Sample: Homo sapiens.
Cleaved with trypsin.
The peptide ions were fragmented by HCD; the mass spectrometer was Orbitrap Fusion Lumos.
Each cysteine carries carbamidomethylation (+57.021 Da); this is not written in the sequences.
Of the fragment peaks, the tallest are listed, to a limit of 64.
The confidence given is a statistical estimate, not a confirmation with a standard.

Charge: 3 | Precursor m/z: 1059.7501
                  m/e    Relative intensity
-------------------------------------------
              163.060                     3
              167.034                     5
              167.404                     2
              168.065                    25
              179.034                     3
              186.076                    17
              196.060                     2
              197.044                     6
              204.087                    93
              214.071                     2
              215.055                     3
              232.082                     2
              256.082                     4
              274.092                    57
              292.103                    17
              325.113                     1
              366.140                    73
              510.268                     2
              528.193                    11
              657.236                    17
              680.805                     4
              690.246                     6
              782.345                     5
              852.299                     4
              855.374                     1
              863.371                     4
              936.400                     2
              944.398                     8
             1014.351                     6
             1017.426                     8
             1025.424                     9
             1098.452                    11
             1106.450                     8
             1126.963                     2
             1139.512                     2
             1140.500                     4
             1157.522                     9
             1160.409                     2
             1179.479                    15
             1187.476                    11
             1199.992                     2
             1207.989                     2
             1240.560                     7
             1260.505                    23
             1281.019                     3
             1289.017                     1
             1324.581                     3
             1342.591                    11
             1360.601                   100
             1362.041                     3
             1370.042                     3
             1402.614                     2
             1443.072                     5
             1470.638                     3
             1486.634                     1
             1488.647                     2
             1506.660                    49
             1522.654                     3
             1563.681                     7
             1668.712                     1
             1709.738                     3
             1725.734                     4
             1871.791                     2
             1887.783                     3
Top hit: unidentified
Neutral mass: 3176.228 Da